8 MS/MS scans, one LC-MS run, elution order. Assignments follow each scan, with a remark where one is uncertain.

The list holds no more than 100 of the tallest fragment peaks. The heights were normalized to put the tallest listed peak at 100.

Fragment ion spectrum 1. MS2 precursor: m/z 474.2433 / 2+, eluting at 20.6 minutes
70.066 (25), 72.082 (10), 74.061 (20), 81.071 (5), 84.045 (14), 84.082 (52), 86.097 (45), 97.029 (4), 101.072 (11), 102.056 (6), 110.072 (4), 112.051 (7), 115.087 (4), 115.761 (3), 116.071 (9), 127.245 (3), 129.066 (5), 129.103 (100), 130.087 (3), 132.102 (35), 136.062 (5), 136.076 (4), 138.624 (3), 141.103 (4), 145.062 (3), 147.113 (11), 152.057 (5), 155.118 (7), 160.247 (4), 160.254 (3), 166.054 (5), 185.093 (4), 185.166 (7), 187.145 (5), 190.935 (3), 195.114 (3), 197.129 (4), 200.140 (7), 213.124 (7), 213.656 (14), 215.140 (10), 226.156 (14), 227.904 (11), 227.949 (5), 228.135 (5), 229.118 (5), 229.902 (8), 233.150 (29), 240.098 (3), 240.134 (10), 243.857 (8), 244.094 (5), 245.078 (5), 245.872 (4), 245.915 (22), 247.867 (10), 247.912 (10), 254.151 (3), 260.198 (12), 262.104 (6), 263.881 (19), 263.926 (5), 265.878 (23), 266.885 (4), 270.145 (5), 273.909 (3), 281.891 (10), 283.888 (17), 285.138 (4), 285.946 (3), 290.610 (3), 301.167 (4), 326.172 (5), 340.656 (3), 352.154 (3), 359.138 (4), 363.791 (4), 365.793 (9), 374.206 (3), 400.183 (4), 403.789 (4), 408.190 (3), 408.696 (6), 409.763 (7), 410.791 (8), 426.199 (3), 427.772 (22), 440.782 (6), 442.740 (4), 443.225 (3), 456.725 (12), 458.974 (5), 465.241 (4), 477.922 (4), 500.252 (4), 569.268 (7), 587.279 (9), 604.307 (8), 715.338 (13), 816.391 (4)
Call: KEGQGSQTL (firm, 99%)
Calculated monoisotopic mass: 946.4720 Da
Mass error: +0.1 ppm
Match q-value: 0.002
Measured neutral mass: 946.472 Da
Interpreted peaks: 84.082: immonium K-NH3 | 86.097: immonium L/I | 132.102: y1 | 233.150: y2 | 74.061: immonium T | 84.045: immonium E-H2O | 715.338: b7 | 101.072: immonium Q | 215.140: y2-H2O | 240.134: b2-H2O | 587.279: b6 | 569.268: b6-H2O | 102.056: immonium E | 408.696: b8 2+ | 816.391: b8 | 285.138: b6-H2O 2+ | 465.241: precursor-H2O 2+ | 400.183: b8-NH3 2+ | 500.252: b5 | 426.199: b4-NH3 | 443.225: b4

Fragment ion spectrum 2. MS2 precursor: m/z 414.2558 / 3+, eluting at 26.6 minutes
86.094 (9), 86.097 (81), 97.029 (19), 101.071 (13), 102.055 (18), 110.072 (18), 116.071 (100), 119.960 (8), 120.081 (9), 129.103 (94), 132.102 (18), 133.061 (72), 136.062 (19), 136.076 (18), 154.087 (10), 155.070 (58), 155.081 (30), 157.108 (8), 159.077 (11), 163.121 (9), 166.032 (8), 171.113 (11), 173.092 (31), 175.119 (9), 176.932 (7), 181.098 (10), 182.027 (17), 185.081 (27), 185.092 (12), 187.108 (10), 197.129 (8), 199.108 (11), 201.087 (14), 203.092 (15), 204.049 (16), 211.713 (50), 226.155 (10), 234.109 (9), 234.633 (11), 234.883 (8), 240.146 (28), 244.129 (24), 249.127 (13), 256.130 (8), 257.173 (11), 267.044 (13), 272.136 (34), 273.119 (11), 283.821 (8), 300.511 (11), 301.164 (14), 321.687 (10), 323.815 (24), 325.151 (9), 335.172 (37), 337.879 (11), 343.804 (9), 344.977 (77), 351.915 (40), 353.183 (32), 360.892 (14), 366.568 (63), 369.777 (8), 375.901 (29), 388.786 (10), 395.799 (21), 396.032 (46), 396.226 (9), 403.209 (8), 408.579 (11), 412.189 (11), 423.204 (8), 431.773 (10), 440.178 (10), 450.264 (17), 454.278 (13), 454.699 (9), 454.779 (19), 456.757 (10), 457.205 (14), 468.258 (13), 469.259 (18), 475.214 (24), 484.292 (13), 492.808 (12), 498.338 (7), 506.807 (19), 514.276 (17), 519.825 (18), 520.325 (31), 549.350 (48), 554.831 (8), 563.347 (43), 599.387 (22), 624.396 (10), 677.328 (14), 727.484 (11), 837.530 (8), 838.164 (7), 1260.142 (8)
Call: RDNKKTRIIP (firm, 98%)
Calculated monoisotopic mass: 1239.7412 Da
Mass error: +3.6 ppm
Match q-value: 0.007
Measured neutral mass: 1239.746 Da
Interpreted peaks: 116.071: y1 | 86.097: immonium L/I | 563.347: b9 2+ | 272.136: b2 | 185.081: b3-NH3 2+ | 599.387: y5 | 506.807: b8 2+ | 450.264: b7 2+ | 514.276: b4 | 249.127: b4-NH3 2+ | 408.579: precursor-NH3 3+ | 727.484: y6 | 321.687: b5 2+ | 554.831: b9-NH3 2+ | 498.338: y4

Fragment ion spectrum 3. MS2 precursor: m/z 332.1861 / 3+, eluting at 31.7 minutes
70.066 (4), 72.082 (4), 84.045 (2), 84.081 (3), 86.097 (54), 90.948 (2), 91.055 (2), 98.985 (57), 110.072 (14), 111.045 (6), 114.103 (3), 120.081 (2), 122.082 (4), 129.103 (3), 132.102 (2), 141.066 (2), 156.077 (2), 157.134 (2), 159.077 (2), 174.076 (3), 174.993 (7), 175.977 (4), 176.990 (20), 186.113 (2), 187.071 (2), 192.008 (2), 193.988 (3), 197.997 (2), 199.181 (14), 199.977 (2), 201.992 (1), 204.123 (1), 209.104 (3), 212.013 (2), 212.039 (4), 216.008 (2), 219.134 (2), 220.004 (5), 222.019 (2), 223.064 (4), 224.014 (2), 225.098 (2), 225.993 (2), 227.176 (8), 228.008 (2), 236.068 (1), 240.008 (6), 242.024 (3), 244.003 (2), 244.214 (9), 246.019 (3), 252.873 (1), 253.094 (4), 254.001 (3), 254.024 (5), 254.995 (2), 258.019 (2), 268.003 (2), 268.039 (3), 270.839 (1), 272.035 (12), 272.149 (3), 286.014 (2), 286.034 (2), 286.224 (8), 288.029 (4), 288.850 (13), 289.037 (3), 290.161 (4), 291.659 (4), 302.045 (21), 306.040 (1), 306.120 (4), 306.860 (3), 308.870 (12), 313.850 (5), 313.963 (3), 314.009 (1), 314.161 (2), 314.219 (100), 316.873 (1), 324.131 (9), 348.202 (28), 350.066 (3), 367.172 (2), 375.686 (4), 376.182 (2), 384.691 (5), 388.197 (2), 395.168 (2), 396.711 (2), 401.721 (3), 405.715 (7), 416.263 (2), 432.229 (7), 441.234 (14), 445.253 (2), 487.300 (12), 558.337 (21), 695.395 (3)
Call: LADHAARQL (firm, 99%)
Calculated monoisotopic mass: 993.5356 Da
Mass error: +0.9 ppm
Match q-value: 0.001
Measured neutral mass: 993.536 Da
Interpreted peaks: 86.097: immonium L/I | 348.202: y6 2+ | 558.337: y5 | 110.072: immonium H | 441.234: y8 2+ | 487.300: y4 | 324.131: internal-ADH | 432.229: b8 2+ | 405.715: y7 2+ | 695.395: y6 | 157.134: a2 | 132.102: y1 | 396.711: y7-H2O 2+ | 395.168: internal-ADHA | 416.263: y3 | 84.045: immonium Q-NH3

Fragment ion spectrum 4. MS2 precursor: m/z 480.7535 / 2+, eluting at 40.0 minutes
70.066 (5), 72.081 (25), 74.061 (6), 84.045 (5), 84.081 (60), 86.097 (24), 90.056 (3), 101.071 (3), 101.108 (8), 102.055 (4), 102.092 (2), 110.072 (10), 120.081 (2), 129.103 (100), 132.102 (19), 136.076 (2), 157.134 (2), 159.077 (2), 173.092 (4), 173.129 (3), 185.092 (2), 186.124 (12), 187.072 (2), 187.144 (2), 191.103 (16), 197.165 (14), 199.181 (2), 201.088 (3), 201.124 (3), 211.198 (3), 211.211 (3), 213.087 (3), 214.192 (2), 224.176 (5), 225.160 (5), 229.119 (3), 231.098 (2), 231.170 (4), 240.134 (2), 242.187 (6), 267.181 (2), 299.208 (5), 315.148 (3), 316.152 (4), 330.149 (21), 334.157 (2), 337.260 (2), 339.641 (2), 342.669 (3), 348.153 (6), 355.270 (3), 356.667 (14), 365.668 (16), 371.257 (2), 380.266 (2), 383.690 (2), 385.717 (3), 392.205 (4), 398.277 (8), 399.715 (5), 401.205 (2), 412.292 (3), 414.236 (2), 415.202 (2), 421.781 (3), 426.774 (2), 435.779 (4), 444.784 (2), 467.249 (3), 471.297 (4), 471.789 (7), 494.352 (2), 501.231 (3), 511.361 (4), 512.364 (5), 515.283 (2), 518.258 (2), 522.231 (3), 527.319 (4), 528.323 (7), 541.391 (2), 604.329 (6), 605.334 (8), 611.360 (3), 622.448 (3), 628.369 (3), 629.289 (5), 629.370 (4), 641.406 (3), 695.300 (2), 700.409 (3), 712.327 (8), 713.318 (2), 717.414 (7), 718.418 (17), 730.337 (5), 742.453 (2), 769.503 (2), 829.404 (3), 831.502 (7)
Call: KEDQQTVL (good, 90%)
Calculated monoisotopic mass: 959.4924 Da
Mass error: +0.1 ppm
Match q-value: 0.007
Measured neutral mass: 959.492 Da
Interpreted peaks: 84.081: immonium K-NH3 | 72.081: immonium V | 86.097: immonium L/I | 132.102: y1 | 365.668: b6 2+ | 356.667: b6-H2O 2+ | 712.327: b6-H2O | 101.108: a1 | 74.061: immonium T | 629.289: b5 | 84.045: immonium E-H2O | 730.337: b6 | 102.055: immonium E | 231.170: y2 | 101.071: immonium Q | 829.404: b7 | 315.148: b5 2+ | 501.231: b4 | 240.134: b2-H2O | 415.202: b7 2+
Further peaks fit a co-eluting peptide: KLLGKVETA (2+), giving 90.056: y1 | 191.103: y2 | 242.187: b2 | 355.270: b3 | 412.292: b4 | 604.329: y6 | 717.414: y7

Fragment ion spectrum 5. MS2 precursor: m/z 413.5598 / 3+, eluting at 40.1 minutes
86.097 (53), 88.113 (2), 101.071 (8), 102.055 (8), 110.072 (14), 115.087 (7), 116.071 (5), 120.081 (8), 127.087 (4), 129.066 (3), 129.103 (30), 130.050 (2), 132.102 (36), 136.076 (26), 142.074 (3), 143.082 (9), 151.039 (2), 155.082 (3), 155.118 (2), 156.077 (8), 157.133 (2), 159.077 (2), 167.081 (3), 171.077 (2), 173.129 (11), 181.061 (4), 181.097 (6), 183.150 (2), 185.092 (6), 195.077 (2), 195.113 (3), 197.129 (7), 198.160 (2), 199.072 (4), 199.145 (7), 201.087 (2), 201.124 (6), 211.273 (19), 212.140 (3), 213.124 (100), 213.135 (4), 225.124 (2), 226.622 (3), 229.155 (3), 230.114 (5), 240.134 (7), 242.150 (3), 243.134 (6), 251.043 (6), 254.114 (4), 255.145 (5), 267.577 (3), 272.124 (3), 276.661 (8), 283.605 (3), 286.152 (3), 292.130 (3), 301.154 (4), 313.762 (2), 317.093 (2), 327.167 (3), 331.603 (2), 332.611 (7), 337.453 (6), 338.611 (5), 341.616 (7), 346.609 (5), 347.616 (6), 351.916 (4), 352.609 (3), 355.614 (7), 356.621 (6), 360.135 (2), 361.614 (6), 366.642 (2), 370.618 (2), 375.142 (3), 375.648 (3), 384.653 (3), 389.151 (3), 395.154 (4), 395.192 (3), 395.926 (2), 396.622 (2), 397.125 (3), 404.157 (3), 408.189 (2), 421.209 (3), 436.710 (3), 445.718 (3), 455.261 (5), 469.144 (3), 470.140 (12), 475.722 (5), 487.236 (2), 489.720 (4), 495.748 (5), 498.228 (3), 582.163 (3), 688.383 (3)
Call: KEYEKTQTVL (tentative, 50%)
Measured neutral mass: 1237.658 Da
Interpreted peaks: 86.097: immonium L/I | 132.102: y1 | 136.076: immonium Y | 101.071: immonium Q | 102.055: immonium E | 240.134: b2-H2O | 495.748: b8-H2O 2+ | 421.209: b3 | 445.718: b7-NH3 2+

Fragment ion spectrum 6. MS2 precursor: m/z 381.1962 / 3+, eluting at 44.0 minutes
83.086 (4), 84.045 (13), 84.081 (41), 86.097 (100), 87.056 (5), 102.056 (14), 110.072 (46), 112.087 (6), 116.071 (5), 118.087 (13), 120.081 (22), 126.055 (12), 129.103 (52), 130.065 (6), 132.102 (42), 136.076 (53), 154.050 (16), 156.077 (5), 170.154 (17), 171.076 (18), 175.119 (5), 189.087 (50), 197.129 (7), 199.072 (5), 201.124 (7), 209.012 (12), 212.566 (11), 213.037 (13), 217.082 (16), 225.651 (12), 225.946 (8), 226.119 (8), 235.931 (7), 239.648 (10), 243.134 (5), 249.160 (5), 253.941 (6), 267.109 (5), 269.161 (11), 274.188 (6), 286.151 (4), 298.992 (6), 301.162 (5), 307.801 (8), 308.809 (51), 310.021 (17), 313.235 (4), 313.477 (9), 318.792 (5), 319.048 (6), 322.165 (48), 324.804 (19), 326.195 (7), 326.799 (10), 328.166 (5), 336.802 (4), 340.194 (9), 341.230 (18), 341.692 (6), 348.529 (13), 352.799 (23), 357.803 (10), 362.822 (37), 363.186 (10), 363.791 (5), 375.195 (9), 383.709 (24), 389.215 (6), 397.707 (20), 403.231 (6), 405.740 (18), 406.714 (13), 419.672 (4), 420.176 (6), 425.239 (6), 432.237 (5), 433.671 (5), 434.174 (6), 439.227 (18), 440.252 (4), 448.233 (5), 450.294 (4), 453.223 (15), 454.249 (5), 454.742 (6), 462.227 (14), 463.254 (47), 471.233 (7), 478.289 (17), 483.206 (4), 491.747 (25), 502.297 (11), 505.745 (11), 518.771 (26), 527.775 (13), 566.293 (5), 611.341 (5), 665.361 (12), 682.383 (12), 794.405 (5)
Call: SEDKARWHL (firm, 99%)
Calculated monoisotopic mass: 1140.5676 Da
Mass error: -0.7 ppm
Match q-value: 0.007
Measured neutral mass: 1140.567 Da
Interpreted peaks: 86.097: immonium L/I | 189.087: a2 | 463.254: y7 2+ | 110.072: immonium H | 132.102: y1 | 84.081: immonium K-NH3 | 518.771: y8-H2O 2+ | 405.740: y6 2+ | 217.082: b2 | 102.056: immonium E | 84.045: immonium E-H2O | 527.775: y8 2+ | 682.383: y5 | 505.745: b8 2+ | 269.161: y2 | 375.195: precursor-H2O 3+ | 112.087: immonium R-NH3 | 454.742: y7-NH3 2+ | 341.692: y5 2+ | 454.249: y7-H2O 2+ | 199.072: b2-H2O | 611.341: y4
Further peaks fit a co-eluting peptide: RLAHYIDRV (3+), giving 118.087: y1 | 274.188: y2 | 341.230: b3 | 389.215: y3 | 478.289: b4 | 502.297: y4 | 665.361: y5

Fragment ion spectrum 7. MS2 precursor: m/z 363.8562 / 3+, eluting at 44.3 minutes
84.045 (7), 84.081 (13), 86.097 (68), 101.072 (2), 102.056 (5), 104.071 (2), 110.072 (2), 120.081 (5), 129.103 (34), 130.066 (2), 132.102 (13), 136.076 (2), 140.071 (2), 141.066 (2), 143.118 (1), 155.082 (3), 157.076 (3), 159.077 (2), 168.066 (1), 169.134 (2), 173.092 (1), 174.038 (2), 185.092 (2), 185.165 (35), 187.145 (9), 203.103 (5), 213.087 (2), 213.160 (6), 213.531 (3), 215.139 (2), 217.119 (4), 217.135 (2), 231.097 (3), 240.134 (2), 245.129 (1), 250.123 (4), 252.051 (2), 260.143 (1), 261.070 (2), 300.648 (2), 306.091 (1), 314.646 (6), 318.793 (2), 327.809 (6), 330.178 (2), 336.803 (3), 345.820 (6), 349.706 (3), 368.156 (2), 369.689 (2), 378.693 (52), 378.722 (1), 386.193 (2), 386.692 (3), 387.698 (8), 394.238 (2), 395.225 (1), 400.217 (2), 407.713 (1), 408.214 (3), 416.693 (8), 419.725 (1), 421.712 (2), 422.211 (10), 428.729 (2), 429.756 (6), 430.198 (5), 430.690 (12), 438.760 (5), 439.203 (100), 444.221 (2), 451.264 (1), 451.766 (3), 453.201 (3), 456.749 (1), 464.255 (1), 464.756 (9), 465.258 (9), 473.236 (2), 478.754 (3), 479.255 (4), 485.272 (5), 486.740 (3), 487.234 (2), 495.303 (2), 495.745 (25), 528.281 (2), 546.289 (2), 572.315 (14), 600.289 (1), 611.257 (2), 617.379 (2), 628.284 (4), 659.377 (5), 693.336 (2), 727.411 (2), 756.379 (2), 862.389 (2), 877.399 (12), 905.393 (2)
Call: no reliable match
Measured neutral mass: 1088.547 Da

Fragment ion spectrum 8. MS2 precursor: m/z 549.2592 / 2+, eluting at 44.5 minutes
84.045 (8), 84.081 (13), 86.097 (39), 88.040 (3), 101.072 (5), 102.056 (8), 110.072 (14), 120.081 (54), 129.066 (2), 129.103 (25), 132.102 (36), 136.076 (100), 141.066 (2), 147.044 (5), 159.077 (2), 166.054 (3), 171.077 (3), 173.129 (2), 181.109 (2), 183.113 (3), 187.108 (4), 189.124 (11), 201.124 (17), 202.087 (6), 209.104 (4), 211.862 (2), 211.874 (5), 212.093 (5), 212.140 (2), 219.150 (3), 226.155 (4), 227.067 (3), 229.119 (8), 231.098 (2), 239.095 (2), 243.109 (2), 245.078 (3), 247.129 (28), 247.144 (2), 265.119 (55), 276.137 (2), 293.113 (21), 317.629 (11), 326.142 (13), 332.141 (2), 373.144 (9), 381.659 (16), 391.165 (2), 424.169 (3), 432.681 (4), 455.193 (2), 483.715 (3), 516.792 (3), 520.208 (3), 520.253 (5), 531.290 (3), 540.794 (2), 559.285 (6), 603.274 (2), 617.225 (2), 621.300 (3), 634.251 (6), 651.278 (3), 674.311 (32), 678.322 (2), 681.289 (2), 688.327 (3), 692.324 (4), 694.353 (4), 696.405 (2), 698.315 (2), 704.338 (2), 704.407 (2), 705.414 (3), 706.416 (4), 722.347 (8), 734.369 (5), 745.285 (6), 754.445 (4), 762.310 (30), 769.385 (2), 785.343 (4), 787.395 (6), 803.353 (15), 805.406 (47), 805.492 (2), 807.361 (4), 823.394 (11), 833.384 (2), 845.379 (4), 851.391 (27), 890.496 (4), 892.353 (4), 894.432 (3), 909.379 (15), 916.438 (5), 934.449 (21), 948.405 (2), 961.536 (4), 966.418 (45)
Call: YEARTTEDL (firm, 99%)
Calculated monoisotopic mass: 1096.5037 Da
Mass error: +0.2 ppm
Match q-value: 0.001
Measured neutral mass: 1096.504 Da
Interpreted peaks: 136.076: immonium Y | 265.119: a2 | 805.406: y7 | 966.418: b8 | 86.097: immonium L/I | 132.102: y1 | 247.129: y2 | 851.391: b7 | 293.113: b2 | 934.449: y8 | 823.394: a7 | 722.347: b6 | 229.119: y2-H2O | 102.056: immonium E | 84.045: immonium E-H2O | 787.395: y7-H2O | 734.369: y6 | 916.438: y8-H2O | 520.253: b4 | 694.353: a6 | 227.067: internal-ED-H2O | 245.078: internal-ED | 88.040: immonium D | 483.715: b8 2+ | 621.300: b5 | 948.405: b8-H2O | 704.338: b6-H2O | 231.098: internal-TE | 833.384: b7-H2O

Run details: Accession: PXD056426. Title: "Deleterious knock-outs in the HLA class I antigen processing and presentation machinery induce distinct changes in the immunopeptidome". Material from Homo sapiens was analysed. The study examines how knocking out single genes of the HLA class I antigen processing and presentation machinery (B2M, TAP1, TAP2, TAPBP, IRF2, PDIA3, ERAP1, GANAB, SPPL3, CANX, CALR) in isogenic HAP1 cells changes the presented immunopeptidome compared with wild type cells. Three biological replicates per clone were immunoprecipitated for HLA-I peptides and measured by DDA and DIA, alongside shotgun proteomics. Recorded for this sample: strain: HAP1; material: cultured cells; extract: HLA class I immunopeptides (W6/32 immunoprecipitation). The peptides were not produced by a protease digestion step. These are HCD spectra acquired on Q Exactive HF.